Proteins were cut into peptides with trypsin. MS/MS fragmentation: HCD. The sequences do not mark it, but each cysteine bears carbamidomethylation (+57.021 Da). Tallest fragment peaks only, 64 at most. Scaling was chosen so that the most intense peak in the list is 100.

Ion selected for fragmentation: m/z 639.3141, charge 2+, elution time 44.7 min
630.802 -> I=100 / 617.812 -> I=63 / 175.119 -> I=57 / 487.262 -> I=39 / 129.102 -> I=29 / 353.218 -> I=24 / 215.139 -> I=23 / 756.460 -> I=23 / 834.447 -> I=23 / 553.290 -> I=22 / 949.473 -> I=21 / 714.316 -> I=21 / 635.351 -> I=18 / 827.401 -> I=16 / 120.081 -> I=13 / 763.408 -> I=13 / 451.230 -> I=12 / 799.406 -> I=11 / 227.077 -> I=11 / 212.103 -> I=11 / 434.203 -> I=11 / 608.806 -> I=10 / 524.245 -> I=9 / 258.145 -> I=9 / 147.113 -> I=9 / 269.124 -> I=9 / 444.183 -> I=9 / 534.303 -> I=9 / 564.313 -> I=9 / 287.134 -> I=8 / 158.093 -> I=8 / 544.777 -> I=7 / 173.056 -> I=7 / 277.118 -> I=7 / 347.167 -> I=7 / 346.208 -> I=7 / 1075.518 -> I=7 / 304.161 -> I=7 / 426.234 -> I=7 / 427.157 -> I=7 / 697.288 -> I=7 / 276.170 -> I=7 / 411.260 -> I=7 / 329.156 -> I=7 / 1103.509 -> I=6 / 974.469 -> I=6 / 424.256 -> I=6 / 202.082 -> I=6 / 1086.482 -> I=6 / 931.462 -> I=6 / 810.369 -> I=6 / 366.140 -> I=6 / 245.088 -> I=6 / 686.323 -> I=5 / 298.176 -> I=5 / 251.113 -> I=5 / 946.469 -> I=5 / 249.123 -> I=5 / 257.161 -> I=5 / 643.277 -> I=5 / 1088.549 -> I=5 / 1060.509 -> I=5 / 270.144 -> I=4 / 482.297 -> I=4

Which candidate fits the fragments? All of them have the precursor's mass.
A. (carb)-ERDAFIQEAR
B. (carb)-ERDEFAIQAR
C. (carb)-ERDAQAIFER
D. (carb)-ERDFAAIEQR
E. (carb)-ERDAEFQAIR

Best fit: C
Matched b and y ions by option: 9 for A, 8 for B, 17 for C, 8 for D and 9 for E.

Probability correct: 0.99
Annotated peaks: 175.119 -> y1, 304.161 -> y2, 451.230 -> y3, 564.313 -> y4, 635.351 -> y5, 763.408 -> y6, 834.447 -> y7, 949.473 -> y8, 553.290 -> y9^2+, 173.056 -> b1, 329.156 -> b2, 444.183 -> b3, 643.277 -> b5, 714.316 -> b6, 827.401 -> b7, 974.469 -> b8, 1103.509 -> b9, 158.093 -> y1-NH3, 287.134 -> y2-NH3, 434.203 -> y3-NH3, 931.462 -> y8-H2O, 1088.549 -> y9-NH3, 544.777 -> y9-NH3^2+, 427.157 -> b3-NH3, 697.288 -> b6-NH3, 810.369 -> b7-NH3, 1086.482 -> b9-NH3, 686.323 -> a6, 799.406 -> a7, 946.469 -> a8, 1075.518 -> a9, 630.802 -> prec-NH3^2+, 249.123 -> int(FE-CO), 277.118 -> int(FE), 120.081 -> immonium F